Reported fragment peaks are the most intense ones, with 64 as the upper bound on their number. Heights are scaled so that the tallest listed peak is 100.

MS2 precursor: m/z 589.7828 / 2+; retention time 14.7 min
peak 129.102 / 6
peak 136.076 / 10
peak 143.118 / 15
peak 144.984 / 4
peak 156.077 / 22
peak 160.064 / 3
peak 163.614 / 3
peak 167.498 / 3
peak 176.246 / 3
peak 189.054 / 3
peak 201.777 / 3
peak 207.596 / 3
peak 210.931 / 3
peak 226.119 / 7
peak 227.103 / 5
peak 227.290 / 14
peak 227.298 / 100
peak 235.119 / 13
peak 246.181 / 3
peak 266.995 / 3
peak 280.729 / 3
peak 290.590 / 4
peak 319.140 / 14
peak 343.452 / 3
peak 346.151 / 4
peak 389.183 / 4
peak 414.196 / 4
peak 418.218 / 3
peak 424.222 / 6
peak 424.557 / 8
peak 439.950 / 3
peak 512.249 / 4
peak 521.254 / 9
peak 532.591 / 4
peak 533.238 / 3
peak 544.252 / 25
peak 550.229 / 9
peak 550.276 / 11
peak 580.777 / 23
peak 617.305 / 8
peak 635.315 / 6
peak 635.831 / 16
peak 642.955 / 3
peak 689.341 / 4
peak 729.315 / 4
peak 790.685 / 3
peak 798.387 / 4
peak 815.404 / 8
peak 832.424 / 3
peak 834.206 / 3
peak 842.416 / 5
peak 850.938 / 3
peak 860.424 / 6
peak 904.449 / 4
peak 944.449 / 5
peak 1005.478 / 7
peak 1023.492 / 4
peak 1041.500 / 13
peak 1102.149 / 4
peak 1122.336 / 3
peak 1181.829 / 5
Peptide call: HPEATVPQYH 99%
Molecular formula: C53H75N15O16 | Theoretical neutral mass: 1177.5516 Da | Precursor mass error: -0.5 ppm | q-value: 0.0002 | From protein: Integrin alpha-7 (ITGA7, Q13683) | Location: 1114-1123 | Species: Homo sapiens | Neutral mass: 1177.551 Da | Order not shown by the fragments: A4-V6, P7-Q8
Peak identities: imm Y 136.076, y1 156.077, b2 235.119, y2 319.140, b3-H2O 346.151, PQY internal 389.183, b9^2 512.249, y9^2 521.254, y4 544.252, precursor-H2O^2 580.777, b6-H2O 617.305, b6 635.315, y7 815.404, b8-H2O 842.416, b8 860.424, y8 944.449, b9-H2O 1005.478, b9 1023.492, y9 1041.500

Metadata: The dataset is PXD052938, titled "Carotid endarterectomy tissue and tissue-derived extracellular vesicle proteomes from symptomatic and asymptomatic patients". Species sampled: Homo sapiens. Digested with trypsin. Note that the data were acquired on Orbitrap Exploris 480 with HCD fragmentation.